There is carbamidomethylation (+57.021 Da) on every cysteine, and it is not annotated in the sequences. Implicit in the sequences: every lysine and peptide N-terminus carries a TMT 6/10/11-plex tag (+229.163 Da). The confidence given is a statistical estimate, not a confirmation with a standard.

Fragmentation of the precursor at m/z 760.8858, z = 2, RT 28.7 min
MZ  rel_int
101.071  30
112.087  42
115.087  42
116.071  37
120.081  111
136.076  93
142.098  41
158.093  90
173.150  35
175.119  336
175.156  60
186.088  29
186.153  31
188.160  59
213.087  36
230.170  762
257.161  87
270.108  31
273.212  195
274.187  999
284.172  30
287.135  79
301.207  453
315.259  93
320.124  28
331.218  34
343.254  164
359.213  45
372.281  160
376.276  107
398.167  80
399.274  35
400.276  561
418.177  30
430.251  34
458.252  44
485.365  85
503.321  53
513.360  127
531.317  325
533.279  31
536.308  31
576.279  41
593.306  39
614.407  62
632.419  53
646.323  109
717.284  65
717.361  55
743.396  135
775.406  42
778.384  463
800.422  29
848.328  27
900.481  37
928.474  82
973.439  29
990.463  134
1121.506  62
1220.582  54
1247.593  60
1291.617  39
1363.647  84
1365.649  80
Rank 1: AVMPDGQFGDVR [firm]
Elemental formula: C63[13C]4H106N17[15N]O20S | Protein's organism: Danio rerio | Observed mass: 1519.757 Da
Peak assignments:
- 175.119: y1
- 274.187: y2
- 593.306: y5
- 778.384: y7
- 990.463: y9
- 1121.506: y10
- 1220.582: y11
- 301.207: b1
- 400.276: b2
- 531.317: b3
- 743.396: b5
- 800.422: b6
- 928.474: b7
- 1247.593: b10
- 158.093: y1-NH3
- 257.161: y2-NH3
- 576.279: y5-NH3
- 973.439: y9-NH3
- 273.212: a1
- 372.281: a2
- 503.321: a3
- 900.481: a7
- 186.088: internal GQ
- 213.087: internal PD
- 270.108: internal PDG
- 320.124: internal FGD
- 398.167: internal PDGQ
- 101.071: imm(Q)
- 112.087: imm(R-NH3)
- 120.081: imm(F)
- 230.170: whole tag

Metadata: The specimen is from Danio rerio. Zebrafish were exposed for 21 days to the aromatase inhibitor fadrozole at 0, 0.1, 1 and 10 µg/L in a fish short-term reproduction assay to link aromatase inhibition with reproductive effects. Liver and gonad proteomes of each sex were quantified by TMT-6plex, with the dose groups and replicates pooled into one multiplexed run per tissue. Recorded for this sample: material: testis; time: 21 days exposure. Proteins were proteolysed with trypsin. Analysis was carried out on Q Exactive.